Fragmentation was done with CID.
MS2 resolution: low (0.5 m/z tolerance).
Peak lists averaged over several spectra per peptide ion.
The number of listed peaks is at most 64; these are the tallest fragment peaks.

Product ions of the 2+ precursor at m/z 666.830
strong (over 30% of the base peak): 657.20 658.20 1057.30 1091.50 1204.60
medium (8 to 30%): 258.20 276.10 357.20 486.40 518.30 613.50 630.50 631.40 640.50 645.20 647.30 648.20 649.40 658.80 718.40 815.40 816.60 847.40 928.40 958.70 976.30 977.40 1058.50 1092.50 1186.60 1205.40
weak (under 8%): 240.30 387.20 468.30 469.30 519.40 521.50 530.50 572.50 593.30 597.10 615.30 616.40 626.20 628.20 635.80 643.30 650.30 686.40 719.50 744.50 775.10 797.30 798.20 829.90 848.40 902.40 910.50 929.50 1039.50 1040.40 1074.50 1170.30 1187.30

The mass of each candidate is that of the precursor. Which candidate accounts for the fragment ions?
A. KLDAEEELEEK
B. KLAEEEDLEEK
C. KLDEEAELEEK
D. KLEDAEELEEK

Answer C: KLDEEAELEEK. Matched b and y fragment ions: 13 for A, 9 for B, 17 for C and 13 for D.

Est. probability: 99%
Annotation: 258.20 y2-H2O; 276.10 y2; 357.20 b3; 387.20 y3-H2O; 468.30 b4-H2O; 486.40 b4; 518.30 y4; 519.40 y4 isotope; 615.30 b5; 647.30 y5; 658.20 p-H2O++; 658.80 p-NH3++; 686.40 b6; 718.40 y6; 719.50 y6 isotope; 797.30 b7-H2O; 815.40 b7; 816.60 b7 isotope; 847.40 y7; 848.40 y7 isotope; 910.50 b8-H2O; 928.40 b8; 929.50 b8 isotope; 1039.50 b9-H2O; 1074.50 y9-NH3; 1091.50 y9; 1092.50 y9 isotope; 1186.60 b10; 1204.60 y10; 1205.40 y10 isotope